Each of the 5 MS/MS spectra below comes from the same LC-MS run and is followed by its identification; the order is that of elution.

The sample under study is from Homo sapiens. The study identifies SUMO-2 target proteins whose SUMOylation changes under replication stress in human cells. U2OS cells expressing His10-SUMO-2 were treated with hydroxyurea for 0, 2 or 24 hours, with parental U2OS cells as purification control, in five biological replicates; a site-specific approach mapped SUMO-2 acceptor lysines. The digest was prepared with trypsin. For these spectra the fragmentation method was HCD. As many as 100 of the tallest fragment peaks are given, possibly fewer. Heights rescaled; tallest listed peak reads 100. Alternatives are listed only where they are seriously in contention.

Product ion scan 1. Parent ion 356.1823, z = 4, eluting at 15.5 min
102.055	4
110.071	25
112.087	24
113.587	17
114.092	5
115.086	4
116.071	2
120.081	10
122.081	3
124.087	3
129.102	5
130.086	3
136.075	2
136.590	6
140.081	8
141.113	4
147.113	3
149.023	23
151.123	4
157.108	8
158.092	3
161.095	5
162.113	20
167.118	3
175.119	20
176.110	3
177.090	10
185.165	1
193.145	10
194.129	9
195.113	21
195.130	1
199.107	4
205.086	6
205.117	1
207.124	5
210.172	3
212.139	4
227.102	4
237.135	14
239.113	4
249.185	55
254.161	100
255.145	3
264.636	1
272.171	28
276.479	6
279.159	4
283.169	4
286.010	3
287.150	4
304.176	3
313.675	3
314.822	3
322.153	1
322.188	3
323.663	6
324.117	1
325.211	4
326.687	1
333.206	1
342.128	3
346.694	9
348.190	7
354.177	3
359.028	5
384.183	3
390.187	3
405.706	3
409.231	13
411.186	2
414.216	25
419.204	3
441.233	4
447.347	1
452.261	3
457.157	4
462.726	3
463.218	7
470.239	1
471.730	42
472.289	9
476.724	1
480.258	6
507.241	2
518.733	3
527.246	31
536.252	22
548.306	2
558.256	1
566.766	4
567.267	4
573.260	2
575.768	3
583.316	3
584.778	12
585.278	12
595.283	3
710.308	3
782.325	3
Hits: {"RPPEDDFRHPR": 0.99}
Backbone bonds with an ion: 9 of 10
Order not shown by the fragments: R1-P2
Peaks accounted for:
mz,ion
102.06,imm E
110.07,imm H
112.09,imm R-NH3
120.08,imm F
136.59,y2++
157.11,y1-H2O
158.09,y1-NH3
167.12,internal PP-CO
175.12,y1
176.11,b3++
195.11,internal PP
199.11,internal PE-CO
205.12,y3++
227.10,internal PE
237.14,b2-NH3
254.16,b2
255.15,y2-NH3
272.17,y2
276.48,y6+++
283.17,y4++
304.18,internal FR
314.82,y7+++
324.12,internal PED-H2O
333.21,b3-H2O
342.13,internal PED
348.19,y5-NH3++
384.18,b9+++
390.19,y9+++
405.71,y6-NH3++
409.23,y3
414.22,y6++
419.20,internal DFR
441.23,internal FRH
452.26,a4
457.16,internal PEDD
462.73,y7-H2O++
463.22,y7-NH3++
471.73,y7++
480.26,b4
507.24,b8++
527.25,y8-H2O++
536.25,y8++
548.31,y4-NH3
566.77,b9-H2O++
567.27,b9-H2O++ isotope
575.77,b9++
584.78,y9++
585.28,y9++ isotope
595.28,b5
710.31,b6

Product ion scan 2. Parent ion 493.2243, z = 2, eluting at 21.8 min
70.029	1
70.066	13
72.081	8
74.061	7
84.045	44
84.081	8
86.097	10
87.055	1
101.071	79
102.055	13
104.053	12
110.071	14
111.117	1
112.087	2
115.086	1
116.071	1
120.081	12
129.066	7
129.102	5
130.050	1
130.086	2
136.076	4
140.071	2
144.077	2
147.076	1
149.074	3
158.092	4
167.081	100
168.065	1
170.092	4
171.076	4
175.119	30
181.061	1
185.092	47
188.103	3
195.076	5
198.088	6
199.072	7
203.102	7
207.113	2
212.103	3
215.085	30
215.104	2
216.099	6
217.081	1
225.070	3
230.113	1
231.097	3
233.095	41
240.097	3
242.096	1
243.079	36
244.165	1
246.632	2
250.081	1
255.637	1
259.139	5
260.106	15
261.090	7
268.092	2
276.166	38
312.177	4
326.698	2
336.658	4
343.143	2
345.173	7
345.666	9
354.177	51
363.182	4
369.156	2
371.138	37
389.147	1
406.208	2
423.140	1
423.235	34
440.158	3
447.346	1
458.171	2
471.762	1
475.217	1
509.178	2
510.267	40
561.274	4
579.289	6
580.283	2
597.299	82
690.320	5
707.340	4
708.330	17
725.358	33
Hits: {"EMQSSFTR": 0.99}
Backbone bonds with an ion: 6 of 7
Order not shown by the fragments: E1-M2
Peaks accounted for:
mz,ion
74.06,imm T
84.05,imm E-H2O
101.07,imm Q
102.06,a1
104.05,imm M
112.09,imm R-NH3
120.08,imm F
158.09,y1-NH3
175.12,y1
188.10,internal QS-CO
198.09,internal QS-H2O
216.10,internal QS
233.10,a2
243.08,b2-H2O
246.63,y4-H2O++
255.64,y4++
259.14,y2-NH3
260.11,internal MQ
261.09,b2
276.17,y2
354.18,y6-H2O++
363.18,y6++
371.14,b3-H2O
389.15,b3
406.21,y3-NH3
423.24,y3
458.17,b4-H2O
510.27,y4
579.29,y5-H2O
597.30,y5
708.33,y6-NH3
725.36,y6

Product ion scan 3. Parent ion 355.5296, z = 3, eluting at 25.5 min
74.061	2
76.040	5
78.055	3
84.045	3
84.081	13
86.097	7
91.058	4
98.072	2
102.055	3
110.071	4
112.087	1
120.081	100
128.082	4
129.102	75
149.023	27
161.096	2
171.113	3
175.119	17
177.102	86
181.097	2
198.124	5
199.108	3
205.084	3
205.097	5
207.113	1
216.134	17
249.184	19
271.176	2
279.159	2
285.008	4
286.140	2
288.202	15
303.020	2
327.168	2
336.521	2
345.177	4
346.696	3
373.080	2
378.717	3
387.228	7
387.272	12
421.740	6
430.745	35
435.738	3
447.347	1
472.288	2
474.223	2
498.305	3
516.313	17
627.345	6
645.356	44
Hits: {"GFSKEEVIR": 0.99}
Backbone bonds with an ion: 8 of 8
Order not shown by the fragments: none
Peaks accounted for:
mz,ion
84.05,imm E-H2O
84.08,imm K-NH3
86.10,imm L/I
102.06,imm E
112.09,imm R-NH3
120.08,imm F
175.12,y1
177.10,a2
198.12,internal SK-H2O
205.10,b2
216.13,internal SK
271.18,y2-NH3
288.20,y2
327.17,internal SKE-H2O
336.52,y8+++
345.18,internal SKE
378.72,y6-NH3++
387.23,y6++
387.27,y3
421.74,y7-H2O++
430.75,y7++
498.31,y4-H2O
516.31,y4
627.35,y5-H2O
645.36,y5

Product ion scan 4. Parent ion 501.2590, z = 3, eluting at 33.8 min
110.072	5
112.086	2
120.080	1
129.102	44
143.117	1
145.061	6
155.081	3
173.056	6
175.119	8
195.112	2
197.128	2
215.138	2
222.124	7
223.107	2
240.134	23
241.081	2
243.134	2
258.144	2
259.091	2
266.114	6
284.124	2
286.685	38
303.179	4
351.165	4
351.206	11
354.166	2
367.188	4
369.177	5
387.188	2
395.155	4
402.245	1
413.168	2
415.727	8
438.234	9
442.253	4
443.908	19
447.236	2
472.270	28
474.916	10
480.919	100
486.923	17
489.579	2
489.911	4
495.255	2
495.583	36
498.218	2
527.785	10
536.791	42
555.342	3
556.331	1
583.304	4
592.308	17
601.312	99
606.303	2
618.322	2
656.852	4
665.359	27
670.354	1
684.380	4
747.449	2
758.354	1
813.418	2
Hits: {"[+43.0058]-EKEELEEIRQR": 0.99}
Backbone bonds with an ion: 9 of 10
Order not shown by the fragments: I8-R9
Peaks accounted for:
mz,ion
112.09,imm R-NH3
145.06,a1
173.06,b1
175.12,y1
215.14,internal EL-CO
240.13,internal KE-H2O
241.08,internal EE-H2O
243.13,internal EL
258.14,internal KE
259.09,internal EE
284.12,b2-NH3
286.69,y4++
303.18,y2
351.21,y5++
369.18,internal KEE-H2O
387.19,internal KEE
413.17,b3-NH3
415.73,y6++
442.25,y3-NH3
443.91,y10+++
472.27,y7++
495.26,p-H2O+++
495.58,p-NH3+++
527.79,y8-H2O++
536.79,y8++
555.34,y4-NH3
592.31,y9-H2O++
601.31,y9++
656.85,y10-NH3++
665.36,y10++
684.38,y5-NH3
813.42,y6-NH3

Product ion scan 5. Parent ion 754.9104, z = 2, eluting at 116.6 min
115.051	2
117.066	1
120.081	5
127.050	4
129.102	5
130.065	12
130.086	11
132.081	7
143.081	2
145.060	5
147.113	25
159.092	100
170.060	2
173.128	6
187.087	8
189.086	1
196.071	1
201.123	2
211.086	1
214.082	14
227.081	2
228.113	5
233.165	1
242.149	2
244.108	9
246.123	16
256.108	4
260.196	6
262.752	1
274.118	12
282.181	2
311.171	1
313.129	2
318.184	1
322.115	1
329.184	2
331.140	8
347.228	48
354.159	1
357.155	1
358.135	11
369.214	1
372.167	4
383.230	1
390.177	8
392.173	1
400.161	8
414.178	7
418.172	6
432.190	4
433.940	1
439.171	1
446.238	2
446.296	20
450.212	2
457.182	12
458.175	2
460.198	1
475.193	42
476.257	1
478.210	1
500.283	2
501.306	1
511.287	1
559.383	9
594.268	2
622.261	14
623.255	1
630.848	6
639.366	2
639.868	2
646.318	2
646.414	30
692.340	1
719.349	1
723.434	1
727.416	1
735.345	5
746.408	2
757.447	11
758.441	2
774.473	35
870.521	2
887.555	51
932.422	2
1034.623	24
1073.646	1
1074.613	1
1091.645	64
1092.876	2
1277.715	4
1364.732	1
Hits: {"[+43.0058]-TSWGFLQSLVSIK": 0.99}
Backbone bonds with an ion: 12 of 12
Order not shown by the fragments: none
Peaks accounted for:
mz,ion
117.07,a1
120.08,imm F
129.10,y1-H2O
130.09,y1-NH3
145.06,b1
147.11,y1
159.09,imm W
173.13,internal SL-CO
201.12,internal SL
214.08,b2-H2O
242.15,internal LQ
244.11,internal WG
246.12,internal SW-CO
256.11,internal SW-H2O
260.20,y2
274.12,internal SW
311.17,internal LQS-H2O
313.13,internal SWG-H2O
318.18,internal GFL
329.18,internal LQS
331.14,internal SWG
347.23,y3
390.18,a3
400.16,b3-H2O
418.17,b3
446.24,internal GFLQ
446.30,y4
457.18,b4-H2O
475.19,b4
478.21,internal SWGF
559.38,y5
594.27,a5
622.26,b5
630.85,y11-NH3++
639.37,y11++
639.87,y11++ isotope
646.41,y6
735.35,b6
757.45,y7-NH3
774.47,y7
870.52,y8-NH3
887.56,y8
932.42,b8-H2O
1034.62,y9
1074.61,y10-NH3
1091.65,y10
1277.72,y11